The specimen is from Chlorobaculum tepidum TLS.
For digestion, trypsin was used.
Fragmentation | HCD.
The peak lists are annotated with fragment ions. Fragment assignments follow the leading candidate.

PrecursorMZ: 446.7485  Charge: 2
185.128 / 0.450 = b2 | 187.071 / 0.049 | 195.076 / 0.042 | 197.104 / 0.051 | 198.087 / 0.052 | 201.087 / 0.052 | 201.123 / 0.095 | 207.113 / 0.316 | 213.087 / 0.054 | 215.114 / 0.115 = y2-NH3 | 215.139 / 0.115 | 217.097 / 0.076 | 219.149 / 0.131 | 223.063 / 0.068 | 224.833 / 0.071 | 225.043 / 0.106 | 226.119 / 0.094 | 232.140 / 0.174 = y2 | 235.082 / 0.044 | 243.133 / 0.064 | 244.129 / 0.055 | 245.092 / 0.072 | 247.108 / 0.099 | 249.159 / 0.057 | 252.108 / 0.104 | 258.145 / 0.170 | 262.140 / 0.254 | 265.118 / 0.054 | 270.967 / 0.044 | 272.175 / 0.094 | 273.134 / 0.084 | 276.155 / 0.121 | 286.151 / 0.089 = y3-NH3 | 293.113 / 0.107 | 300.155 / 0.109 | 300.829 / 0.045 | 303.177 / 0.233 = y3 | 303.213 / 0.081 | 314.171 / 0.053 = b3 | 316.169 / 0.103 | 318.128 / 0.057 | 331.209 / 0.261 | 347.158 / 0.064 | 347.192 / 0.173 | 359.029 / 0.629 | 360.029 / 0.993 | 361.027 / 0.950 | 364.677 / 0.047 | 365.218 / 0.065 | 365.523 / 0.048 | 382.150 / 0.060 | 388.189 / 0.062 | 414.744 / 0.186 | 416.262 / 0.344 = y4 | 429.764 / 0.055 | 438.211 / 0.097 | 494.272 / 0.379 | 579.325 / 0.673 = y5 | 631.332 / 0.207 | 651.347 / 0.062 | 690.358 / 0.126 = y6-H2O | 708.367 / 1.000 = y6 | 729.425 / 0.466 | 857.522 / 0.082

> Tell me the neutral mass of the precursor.
It is 891.482 Da, since (m/z − 1.00728) × 2 gives that value.

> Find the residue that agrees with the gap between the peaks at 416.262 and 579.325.
The spacing of 163.063 matches tyrosine (Y), whose residue mass is 163.063.

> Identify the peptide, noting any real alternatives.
{"ALEYLAGR": 0.99}